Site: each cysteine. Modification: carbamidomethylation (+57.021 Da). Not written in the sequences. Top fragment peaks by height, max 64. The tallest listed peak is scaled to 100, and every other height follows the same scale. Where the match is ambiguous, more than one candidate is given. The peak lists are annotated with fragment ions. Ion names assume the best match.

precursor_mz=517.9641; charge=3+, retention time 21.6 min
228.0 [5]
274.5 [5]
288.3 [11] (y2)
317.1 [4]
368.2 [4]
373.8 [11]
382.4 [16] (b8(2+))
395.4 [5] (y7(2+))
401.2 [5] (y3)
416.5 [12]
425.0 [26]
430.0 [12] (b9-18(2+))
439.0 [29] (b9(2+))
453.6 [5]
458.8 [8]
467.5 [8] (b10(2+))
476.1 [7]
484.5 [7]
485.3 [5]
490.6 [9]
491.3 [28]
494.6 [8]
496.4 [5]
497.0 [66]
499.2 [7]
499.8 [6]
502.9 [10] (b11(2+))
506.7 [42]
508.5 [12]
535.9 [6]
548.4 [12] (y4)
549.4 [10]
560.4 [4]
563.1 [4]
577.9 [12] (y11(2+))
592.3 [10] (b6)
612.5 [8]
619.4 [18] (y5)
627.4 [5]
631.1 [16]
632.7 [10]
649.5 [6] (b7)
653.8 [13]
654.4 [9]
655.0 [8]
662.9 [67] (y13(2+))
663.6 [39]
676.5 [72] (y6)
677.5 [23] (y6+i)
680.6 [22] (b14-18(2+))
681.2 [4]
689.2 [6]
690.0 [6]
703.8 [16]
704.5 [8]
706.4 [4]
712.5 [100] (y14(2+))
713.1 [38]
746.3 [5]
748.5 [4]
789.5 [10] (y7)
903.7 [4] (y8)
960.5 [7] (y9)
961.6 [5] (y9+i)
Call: KVGLGHGNLGAM[Oxidation]LLR
How sure: moderate, 70%
Not ruled out: KVGIGHGNLGAM[Oxidation]LLR, very weak, 30%
Neutral mass: 1550.870 Da

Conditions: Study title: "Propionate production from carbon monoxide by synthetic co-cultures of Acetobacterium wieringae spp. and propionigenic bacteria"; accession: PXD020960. The study covers Acetobacterium wieringae and Anaerotignum neopropionicum DSM 3847. Recorded for this sample: strain: Acetobacterium wieringae strain JM + Anaerotignum neopropionicum DSM 3847; material: cell pellet; treatment: carbon monoxide with 20 mM acetate; medium: basal medium with 1 mM formate, 0.1 g/L yeast extract, 20 mM acetate, CO/N2/CO2 (50:30:20) headspace; time: day 4; extract: SDS lysate, in-gel trypsin digest; fraction: gel slice 2. The protease used was trypsin. Note that the data were acquired on LTQ Orbitrap with CID fragmentation. Fragment masses are of low resolution, good to about 0.5 m/z.